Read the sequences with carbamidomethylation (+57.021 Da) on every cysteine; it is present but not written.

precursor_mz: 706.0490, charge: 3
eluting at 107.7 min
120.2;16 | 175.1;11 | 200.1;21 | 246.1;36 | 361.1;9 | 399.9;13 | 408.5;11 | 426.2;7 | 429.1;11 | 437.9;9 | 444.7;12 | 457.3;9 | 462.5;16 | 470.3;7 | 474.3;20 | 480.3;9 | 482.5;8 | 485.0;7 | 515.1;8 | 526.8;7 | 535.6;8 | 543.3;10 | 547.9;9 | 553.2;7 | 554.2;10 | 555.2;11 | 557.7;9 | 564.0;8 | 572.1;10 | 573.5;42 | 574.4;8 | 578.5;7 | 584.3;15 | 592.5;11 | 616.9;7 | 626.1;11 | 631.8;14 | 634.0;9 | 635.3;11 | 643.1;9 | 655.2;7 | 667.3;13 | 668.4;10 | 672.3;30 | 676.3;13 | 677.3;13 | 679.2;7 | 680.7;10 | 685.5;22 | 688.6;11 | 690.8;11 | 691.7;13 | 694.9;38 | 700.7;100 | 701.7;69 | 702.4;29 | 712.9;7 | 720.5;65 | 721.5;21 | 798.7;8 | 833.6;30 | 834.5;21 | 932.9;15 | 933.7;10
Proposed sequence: AQTEAAILEADAVLFVIDAR (0.99)
Chemical formula: C94H154N24O31
Theoretical neutral mass: 2115.1212 Da
Mass error: +1.9 ppm
Matched intensity: 31%
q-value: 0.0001
Protein's organism: Methylorubrum extorquens
Stretches of unproven order: A1-Q2, T3-I7, E9-D11, A12-V13, I17-D18
Fragment assignments: imm(F) at 120.2 | y1 at 175.1 | b2 at 200.1 | y2 at 246.1 | y6 2+ or y3 at 361.1 | y4-NH3 at 457.3 | y4 at 474.3 | b11 2+ at 557.7 | y5 at 573.5 | y5 isotope at 574.4 | b7 at 685.5 | y6 at 720.5 | y6 isotope at 721.5 | b8 at 798.7 | y7 at 833.6

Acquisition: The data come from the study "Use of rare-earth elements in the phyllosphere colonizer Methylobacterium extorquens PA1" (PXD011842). The specimen is from Methylorubrum extorquens PA1. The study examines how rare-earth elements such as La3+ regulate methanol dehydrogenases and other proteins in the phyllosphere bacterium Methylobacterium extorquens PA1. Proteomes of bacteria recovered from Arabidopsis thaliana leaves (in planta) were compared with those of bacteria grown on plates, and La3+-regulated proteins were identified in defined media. Experimental condition: strain: PA1; material: bacterial cells; setting: in planta (Arabidopsis thaliana phyllosphere). Digestion was done with trypsin. These are HCD spectra acquired on Orbitrap Fusion. Low-resolution MS/MS; allow 0.5 m/z on fragment masses.